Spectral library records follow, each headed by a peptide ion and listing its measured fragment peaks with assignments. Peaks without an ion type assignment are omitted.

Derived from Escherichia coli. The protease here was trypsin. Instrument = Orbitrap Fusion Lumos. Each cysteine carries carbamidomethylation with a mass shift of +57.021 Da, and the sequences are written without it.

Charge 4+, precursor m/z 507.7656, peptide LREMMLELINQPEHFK
199.180 25 <LI-CO internal>
215.139 27 <LE-CO internal>
225.123 5 <LE-H2O internal>
227.175 6 <LI internal>
228.134 9 <IN internal>
243.108 12 <NQ internal>
243.134 30 <LE internal>
253.166 5 <b(2)-NH3>
267.109 4 <EH internal>
270.192 4 <b(2)>
285.135 5 <HF internal>
294.181 15 <y(2)>
329.171 5 <y(5)^2>
341.218 5 <LIN internal>
356.192 6 <INQ internal>
356.218 14 <LEL internal>
364.161 11 <PEH internal>
399.235 19 <b(3)>
431.240 18 <y(3)>
441.709 6 <y(7)-NH3^2>
450.222 6 <y(7)^2>
502.280 13 <a(4)>
511.230 7 <PEHF internal>
530.275 65 <b(4)>
560.282 4 <y(4)>
563.306 11 <y(9)^2>
618.822 6 <y(10)-H2O^2>
627.827 9 <y(10)^2>
633.322 35 <a(5)>
639.325 4 <y(5)-H2O>
657.335 99 <y(5)>
661.315 100 <b(5)>
684.370 5 <y(11)^2>
746.405 17 <a(6)>
767.383 6 <y(6)-H2O>
768.367 16 <y(6)-NH3>
774.400 32 <b(6)>
785.394 7 <y(6)>
875.447 5 <a(7)>
882.410 14 <y(7)-NH3>
899.437 57 <y(7)>
903.443 31 <b(7)>
1012.521 17 <y(8)>
1016.529 6 <b(8)>
1125.604 5 <y(9)>
Reliability: 0.99

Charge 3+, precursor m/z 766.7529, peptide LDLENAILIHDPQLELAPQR
175.119 20 <y(1)>
201.123 20 <a(2)>
215.139 10 <LE-CO internal>
229.118 23 <b(2)>
243.134 14 <LE internal>
253.093 20 <HD internal>
299.171 11 <NAI internal>
342.202 8 <b(3)>
358.161 7 <DLE internal>
366.177 8 <IHD internal>
400.230 20 <y(3)>
412.255 8 <NAIL internal>
428.214 8 <LENA internal>
471.245 7 <b(4)>
471.267 15 <y(4)>
584.351 22 <y(5)>
643.340 12 <y(11)-H2O^2>
652.341 17 <y(11)^2>
656.323 7 <b(6)>
713.394 15 <y(6)>
756.414 17 <y(13)-H2O^2>
821.965 8 <y(14)^2>
822.468 11 <y(14)^2+i>
826.478 18 <y(7)>
1051.587 100 <y(9)>
1093.081 8 <y(19)^2>
1166.615 27 <y(10)>
1303.675 29 <y(11)>
1416.756 10 <y(12)>
1529.841 9 <y(13)>
Reliability: 0.99

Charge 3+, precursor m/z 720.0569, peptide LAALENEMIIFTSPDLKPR
157.134 54 <a(2)>
185.092 11 <SP internal>
185.128 69 <b(2)>
213.087 13 <PD internal>
215.139 10 <LE-CO internal>
243.134 8 <LE internal>
244.093 12 <EN internal>
256.166 43 <b(3)>
272.171 17 <y(2)>
314.171 9 <ALE internal>
363.219 12 <y(6)^2>
373.135 13 <ENE internal>
375.133 14 <NEM internal>
488.217 14 <NEMI internal>
504.176 9 <ENEM internal>
513.351 31 <y(4)>
643.876 11 <y(11)^2>
725.431 51 <y(6)>
812.463 39 <y(7)>
830.939 13 <y(14)^2>
872.418 11 <b(8)>
886.956 9 <y(15)-NH3^2>
895.460 17 <y(15)^2>
913.511 58 <y(8)>
952.004 12 <y(16)^2>
985.503 11 <b(9)>
987.518 10 <y(17)^2>
988.022 14 <y(17)^2+i>
1060.576 100 <y(9)>
1173.660 83 <y(10)>
1286.744 35 <y(11)>
1417.785 10 <y(12)>
Reliability: 0.99

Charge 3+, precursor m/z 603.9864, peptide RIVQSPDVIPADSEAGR
158.092 1 <y(1)-NH3>
169.097 3 <PA internal>
175.119 4 <y(1)>
185.092 1 <SP internal>
213.087 4 <PD internal>
232.140 1 <y(2)>
284.124 3 <PAD internal>
300.119 2 <SPD internal>
303.177 5 <y(3)>
312.155 2 <PDV internal>
369.261 2 <b(3)>
389.714 3 <b(7)-H2O^2>
398.719 2 <b(7)^2>
401.688 27 <y(8)^2>
432.220 1 <y(4)>
448.254 1 <b(8)^2>
458.230 1 <y(9)^2>
497.319 5 <b(4)>
500.199 1 <PADSE internal>
519.252 15 <y(5)>
566.339 1 <b(5)-H2O>
571.236 1 <PADSEA internal>
584.351 9 <b(5)>
634.279 16 <y(6)>
705.316 18 <y(7)>
779.404 1 <b(7)-NH3>
784.357 2 <y(8)-H2O>
785.343 2 <y(8)-NH3>
796.432 57 <b(7)>
802.369 100 <y(8)>
867.503 2 <a(8)>
895.498 51 <b(8)>
915.452 2 <y(9)>
980.589 13 <a(9)>
1008.583 19 <b(9)>
Reliability: 0.99

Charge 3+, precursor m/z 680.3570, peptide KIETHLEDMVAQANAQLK
200.103 12 <AQ internal>
260.197 10 <y(2)>
305.171 5 <b(5)^2>
314.146 7 <QAN internal>
368.156 15 <ETH internal>
371.229 9 <b(3)>
385.183 8 <AQAN internal>
388.255 7 <y(3)>
426.235 6 <b(7)^2>
459.293 13 <y(4)>
475.234 20 <b(8)-NH3^2>
481.240 10 <IETH internal>
483.748 100 <b(8)^2>
549.268 34 <b(9)^2>
573.336 19 <y(5)>
598.802 14 <b(10)^2>
609.335 21 <b(5)>
634.322 6 <b(11)^2>
644.373 56 <y(6)>
722.420 8 <b(6)>
755.405 23 <y(7)-NH3>
772.430 33 <y(7)>
826.442 12 <y(8)-NH3>
843.469 74 <y(8)>
851.462 5 <b(7)>
942.538 18 <y(9)>
966.489 26 <b(8)>
1056.555 9 <y(10)-NH3>
1073.578 5 <y(10)>
1079.517 5 <b(9)-H2O>
1097.530 32 <b(9)>
1188.603 8 <y(11)>
1196.598 14 <b(10)>
1267.633 11 <b(11)>
Reliability: 0.99